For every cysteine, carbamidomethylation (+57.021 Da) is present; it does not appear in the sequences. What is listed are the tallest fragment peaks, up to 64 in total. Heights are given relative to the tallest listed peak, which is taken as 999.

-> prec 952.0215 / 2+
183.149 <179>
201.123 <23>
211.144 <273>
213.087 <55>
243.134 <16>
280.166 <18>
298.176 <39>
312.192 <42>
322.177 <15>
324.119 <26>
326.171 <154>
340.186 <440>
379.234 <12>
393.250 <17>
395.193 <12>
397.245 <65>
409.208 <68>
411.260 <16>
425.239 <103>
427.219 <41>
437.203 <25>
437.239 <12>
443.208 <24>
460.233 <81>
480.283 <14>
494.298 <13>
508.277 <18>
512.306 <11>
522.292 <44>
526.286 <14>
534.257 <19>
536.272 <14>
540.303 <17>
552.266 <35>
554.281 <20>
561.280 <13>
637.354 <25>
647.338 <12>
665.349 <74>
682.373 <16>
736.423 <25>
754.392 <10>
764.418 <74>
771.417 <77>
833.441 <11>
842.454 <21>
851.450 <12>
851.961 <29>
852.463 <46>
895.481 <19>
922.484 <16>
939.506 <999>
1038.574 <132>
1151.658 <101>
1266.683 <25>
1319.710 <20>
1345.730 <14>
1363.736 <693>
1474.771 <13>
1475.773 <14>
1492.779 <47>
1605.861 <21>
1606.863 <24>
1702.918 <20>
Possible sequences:
1) SIPLEPDLVPAPLTPGMR - very high, 99%
Intensity explained: 89%
Cleavages seen: 12 of 17
Peak assignments: 183.149 is internal IP-CO, 201.123 is b2, 211.144 is internal IP, 213.087 is internal PD, 243.134 is internal LE, 280.166 is b3-H2O, 298.176 is b3, 312.192 is internal PLT, 322.177 is internal PLE-H2O, 326.171 is internal PDL, 340.186 is internal PLE, 379.234 is internal PAPL, 393.250 is b4-H2O, 411.260 is b4, 425.239 is internal PDLV, 437.239 is internal PLEP, 443.208 is y4-NH3, 460.233 is y4, 480.283 is internal PAPLT, 512.306 is a5, 522.292 is b5-H2O, 540.303 is b5, 552.266 is internal PLEPD, 561.280 is y5, 637.354 is b6, 665.349 is internal PLEPDL, 682.373 is y13^2+, 754.392 is y7-NH3, 771.417 is y7, 842.454 is y8, 851.961 is y16^2+, 852.463 is y16^2+ 13C, 922.484 is y9-NH3, 939.506 is y9, 1038.574 is y10, 1151.658 is y11, 1266.683 is y12, 1345.730 is y13-H2O, 1363.736 is y13, 1474.771 is y14-H2O, 1475.773 is y14-H2O 13C, 1492.779 is y14, 1605.861 is y15, 1606.863 is y15 13C, 1702.918 is y16

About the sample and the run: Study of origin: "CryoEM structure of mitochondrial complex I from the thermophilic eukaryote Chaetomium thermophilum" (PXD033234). Sample organism: Thermochaetoides thermophila. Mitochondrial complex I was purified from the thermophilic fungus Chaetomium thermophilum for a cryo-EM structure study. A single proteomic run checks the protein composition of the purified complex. The protease used was trypsin. MS instrument: Orbitrap Fusion Lumos | fragmentation: HCD.